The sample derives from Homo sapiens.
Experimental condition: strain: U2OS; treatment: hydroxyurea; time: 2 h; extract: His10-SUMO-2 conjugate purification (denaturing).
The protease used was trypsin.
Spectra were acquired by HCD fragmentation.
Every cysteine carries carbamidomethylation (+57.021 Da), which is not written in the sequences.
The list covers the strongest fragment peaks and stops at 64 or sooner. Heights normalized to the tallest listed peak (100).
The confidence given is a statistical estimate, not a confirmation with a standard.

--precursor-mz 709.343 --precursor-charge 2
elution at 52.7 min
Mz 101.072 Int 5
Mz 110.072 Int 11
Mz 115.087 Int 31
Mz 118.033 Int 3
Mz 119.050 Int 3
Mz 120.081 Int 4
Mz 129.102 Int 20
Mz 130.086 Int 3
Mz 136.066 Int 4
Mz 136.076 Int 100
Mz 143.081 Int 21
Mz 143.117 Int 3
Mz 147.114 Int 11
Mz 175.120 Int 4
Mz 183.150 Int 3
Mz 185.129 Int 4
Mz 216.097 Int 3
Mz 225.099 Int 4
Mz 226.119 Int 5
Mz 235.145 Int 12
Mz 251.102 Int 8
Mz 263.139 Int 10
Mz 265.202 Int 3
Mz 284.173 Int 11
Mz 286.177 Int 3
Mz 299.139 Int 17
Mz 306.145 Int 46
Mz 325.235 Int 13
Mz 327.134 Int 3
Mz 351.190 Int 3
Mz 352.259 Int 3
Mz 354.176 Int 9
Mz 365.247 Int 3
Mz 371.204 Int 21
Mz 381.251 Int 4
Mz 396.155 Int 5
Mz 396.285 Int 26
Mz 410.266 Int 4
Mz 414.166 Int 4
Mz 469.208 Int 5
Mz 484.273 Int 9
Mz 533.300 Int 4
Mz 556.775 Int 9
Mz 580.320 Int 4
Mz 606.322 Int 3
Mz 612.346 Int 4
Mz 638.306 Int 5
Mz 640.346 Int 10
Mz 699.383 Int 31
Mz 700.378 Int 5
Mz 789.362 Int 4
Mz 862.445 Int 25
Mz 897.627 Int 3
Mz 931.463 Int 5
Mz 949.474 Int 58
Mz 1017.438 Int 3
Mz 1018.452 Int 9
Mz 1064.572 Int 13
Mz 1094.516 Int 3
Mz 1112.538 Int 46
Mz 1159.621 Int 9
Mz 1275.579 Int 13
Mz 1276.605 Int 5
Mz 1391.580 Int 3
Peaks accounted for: 147.114 is y1+ +K; 284.173 is y2+ +H; 371.204 is y3+ +S; 612.346 is y5+ +QI; 699.383 is y6+ +S; 862.445 is y7+ +Y; 949.474 is y8+ +S; 1112.538 is y9+ +Y; 556.775 is y9++; 638.306 is y10++ +Y; 143.081 is b1+ +[+43.0058]-V; 306.145 is b2+ +Y; 469.208 is b3+ +Y; 129.102 is y1-H2O+; 130.086 is y1-NH3+; 354.176 is y3-NH3+; 931.463 is y8-H2O+; 1094.516 is y9-H2O+; 115.087 is a1+; 216.097 is SQ internal; 225.099 is SH internal; 251.102 is YS internal; 299.139 is YY-CO internal; 327.134 is YY internal; 396.155 is YYS-H2O internal; 414.166 is YYS internal; 101.072 is immonium Q; 110.072 is immonium H; 136.076 is immonium Y
Ranking:
1) [+43.0058]-VYYSYSQISHK (firm)
Modified residues: carbamylation on the N-terminus; Chemical formula: C65H92N16O20; Bond coverage: 9 of 10; Source protein: Tuftelin-interacting protein 11 (TFIP11, Q9UBB9); Location: 278-288; Protein's organism: Homo sapiens; Neutral mass: 1416.671 Da; Order not shown by the fragments: Q7-I8